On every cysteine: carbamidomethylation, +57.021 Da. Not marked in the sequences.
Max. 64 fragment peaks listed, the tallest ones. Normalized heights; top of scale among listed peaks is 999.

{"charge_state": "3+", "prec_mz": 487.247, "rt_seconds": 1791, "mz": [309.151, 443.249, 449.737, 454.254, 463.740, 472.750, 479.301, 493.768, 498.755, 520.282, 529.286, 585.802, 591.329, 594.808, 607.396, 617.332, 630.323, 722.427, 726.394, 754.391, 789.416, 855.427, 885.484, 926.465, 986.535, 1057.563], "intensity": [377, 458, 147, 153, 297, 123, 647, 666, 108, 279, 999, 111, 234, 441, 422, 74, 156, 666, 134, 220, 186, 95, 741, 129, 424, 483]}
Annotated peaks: y9²⁺ 529.286; y7 885.484; y6 722.427; y8²⁺ 493.768; y4 479.301; y9 1057.563; y7²⁺ 443.249; y10²⁺ 594.808; y8 986.535; y5 607.396; y9-H2O²⁺ 520.282; y11²⁺ 630.323; y10-H2O²⁺ 585.802
Candidates, best first:
- EAAMATYDKPIHI | 99%
PTMs: none; Elemental formula: C65H102N16O20S; Bond coverage: 8 of 12; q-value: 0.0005

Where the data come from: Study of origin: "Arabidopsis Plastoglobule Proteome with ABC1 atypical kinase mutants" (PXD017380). The sample derives from Arabidopsis thaliana. Sample details: strain: Col-0; time: 2.5 weeks growth; medium: soil, 16 hour photoperiod. Proteins were cut into peptides with trypsin. Acquisition was done on Q Exactive.